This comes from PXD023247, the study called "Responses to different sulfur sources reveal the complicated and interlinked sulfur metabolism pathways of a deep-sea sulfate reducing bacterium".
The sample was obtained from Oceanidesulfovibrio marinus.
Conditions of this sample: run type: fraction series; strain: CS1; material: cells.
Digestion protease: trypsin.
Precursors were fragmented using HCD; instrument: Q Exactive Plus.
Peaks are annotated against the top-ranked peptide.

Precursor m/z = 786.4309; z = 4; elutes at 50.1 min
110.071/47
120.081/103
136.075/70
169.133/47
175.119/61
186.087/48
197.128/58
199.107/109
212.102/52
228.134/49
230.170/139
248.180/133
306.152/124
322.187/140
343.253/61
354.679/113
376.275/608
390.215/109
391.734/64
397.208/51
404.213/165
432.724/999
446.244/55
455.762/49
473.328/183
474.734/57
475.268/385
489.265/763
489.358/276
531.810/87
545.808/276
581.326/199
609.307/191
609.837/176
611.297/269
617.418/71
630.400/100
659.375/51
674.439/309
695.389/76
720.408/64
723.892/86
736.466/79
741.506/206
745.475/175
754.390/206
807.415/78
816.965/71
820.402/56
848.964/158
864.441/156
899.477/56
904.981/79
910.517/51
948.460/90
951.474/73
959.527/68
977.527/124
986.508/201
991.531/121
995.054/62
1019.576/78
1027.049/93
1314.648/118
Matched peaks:
ion	m/z
imm(H)	110.071
int(PV-CO)	169.133
int(GQ)	186.087
int(PV)	197.128
int(AGV)	228.134
whole tag	230.170
b(3)++	306.152
b(4)++	354.679
y(1)	376.275
b(5)++	404.213
b(6)++	432.724
b(7)++	489.265
y(2)	489.358
b(8)++	545.808
b(9)++	581.326
b(10)++	609.837
b(3)	611.297
y(3)	617.418
b(11)++	659.375
y(4)	674.439
b(12)++	723.892
y(5)	745.475
b(5)	807.415
y(14)-CH4SO++	816.965
y(14)++	848.964
b(6)	864.441
y(15)-NH3++	904.981
y(17)-CH4SO++	959.527
b(7)	977.527
y(17)++	991.531
y(18)-CH4SO++	995.054
y(18)++	1027.049
Top candidate: [TMT6plex]-EHDPVGIIAGVEPLTHDVM[Oxidation]AAAGQLK[TMT6plex] - secure
Modifications: a TMT 6/10/11-plex tag on the N-terminus, oxidation on M19 and a TMT 6/10/11-plex tag on K26; Molecular formula: C133[13C]8H230N34[15N]2O42S; Mass error: +1.5 ppm; Neutral mass: 3141.694 Da; Order not shown by the fragments: E1-D3, P13-A21